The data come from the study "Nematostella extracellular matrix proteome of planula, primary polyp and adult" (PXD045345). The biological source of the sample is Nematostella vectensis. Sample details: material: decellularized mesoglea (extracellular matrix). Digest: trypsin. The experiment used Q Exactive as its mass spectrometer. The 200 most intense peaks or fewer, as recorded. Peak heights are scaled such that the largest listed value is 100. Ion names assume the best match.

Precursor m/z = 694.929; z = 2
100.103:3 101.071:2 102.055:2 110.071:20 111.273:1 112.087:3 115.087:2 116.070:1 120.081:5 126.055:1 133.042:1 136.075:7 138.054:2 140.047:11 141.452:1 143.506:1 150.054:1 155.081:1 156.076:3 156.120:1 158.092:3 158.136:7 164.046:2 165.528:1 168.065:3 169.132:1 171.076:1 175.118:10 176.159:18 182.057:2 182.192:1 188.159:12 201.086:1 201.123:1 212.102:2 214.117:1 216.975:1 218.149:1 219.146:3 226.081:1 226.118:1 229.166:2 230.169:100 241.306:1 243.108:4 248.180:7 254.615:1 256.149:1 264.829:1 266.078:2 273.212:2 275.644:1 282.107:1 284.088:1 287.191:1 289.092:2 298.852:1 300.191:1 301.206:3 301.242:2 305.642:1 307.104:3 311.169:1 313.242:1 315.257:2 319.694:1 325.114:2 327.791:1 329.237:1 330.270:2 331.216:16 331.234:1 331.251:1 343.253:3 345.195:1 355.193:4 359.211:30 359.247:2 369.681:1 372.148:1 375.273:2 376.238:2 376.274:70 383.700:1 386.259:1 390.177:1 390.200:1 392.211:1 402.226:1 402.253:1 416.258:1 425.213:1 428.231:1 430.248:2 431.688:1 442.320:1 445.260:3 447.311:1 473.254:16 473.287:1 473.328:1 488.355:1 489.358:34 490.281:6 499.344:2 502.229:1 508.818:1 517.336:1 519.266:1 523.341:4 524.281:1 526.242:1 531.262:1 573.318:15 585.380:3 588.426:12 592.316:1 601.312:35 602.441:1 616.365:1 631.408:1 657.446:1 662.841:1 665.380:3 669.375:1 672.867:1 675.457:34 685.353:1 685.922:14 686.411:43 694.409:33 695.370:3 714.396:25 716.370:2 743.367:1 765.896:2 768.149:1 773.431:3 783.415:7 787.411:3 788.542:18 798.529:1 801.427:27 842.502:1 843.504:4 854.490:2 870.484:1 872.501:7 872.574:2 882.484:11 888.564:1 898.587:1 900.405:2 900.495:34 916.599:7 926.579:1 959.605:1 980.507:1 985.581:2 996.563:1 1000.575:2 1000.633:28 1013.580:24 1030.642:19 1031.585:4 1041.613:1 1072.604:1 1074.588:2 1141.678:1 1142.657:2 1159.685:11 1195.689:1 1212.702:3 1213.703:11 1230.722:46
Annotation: 101.071: Q immonium, 102.055: E immonium, 201.123: int(LS), 230.169: whole tag, 243.108: int(NQ), 300.191: int(LSV), 331.216: a1, 359.211: b1, 359.247: y1-NH3, 376.274: y1, 386.259: y5-NH3 2+, 445.260: a2, 473.254: b2, 489.358: y2, 573.318: a3, 588.426: y3, 601.312: b3, 657.446: y4-H2O, 675.457: y4, 685.922: precursor-H2O 2+, 686.411: precursor-NH3 2+, 714.396: b4, 773.431: a5, 783.415: b5-H2O, 788.542: y5, 801.427: b5, 872.501: a6, 882.484: b6-H2O, 898.587: y6-H2O, 900.495: b6, 916.599: y6, 985.581: a7, 1013.580: b7, 1030.642: y7
Hits:
1) (tmt)-ENQLSVIK(tmt), 99%
Molecular formula: C56[13C]8H111N13[15N]2O18
Theoretical neutral mass: 1387.8441 Da
Cleavages seen: 7 of 7
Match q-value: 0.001
From protein: Dynein heavy chain 7, axonemal (NEMVEDRAFT_v1g235331, A7SE81)
Location: 1613-1620
Taxon: Nematostella vectensis